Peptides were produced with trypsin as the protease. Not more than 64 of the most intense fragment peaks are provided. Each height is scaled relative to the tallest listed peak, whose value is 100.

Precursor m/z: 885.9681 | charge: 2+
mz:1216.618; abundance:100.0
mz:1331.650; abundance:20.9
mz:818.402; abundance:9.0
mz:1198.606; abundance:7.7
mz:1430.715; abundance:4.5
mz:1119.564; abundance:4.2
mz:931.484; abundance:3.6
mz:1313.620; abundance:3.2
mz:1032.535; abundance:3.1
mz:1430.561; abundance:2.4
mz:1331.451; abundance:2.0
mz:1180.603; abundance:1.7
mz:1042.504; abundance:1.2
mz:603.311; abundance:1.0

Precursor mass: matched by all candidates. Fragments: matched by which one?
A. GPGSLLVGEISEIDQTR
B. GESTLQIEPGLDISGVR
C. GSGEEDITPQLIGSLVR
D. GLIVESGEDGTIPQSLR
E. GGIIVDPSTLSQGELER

GGIIVDPSTLSQGELER, listed as E.

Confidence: 0.99
Annotation: 603.311 -> y5, 818.402 -> y7, 931.484 -> y8, 1032.535 -> y9, 1119.564 -> y10, 1216.618 -> y11, 1331.650 -> y12, 1430.715 -> y13, 1198.606 -> y11-H2O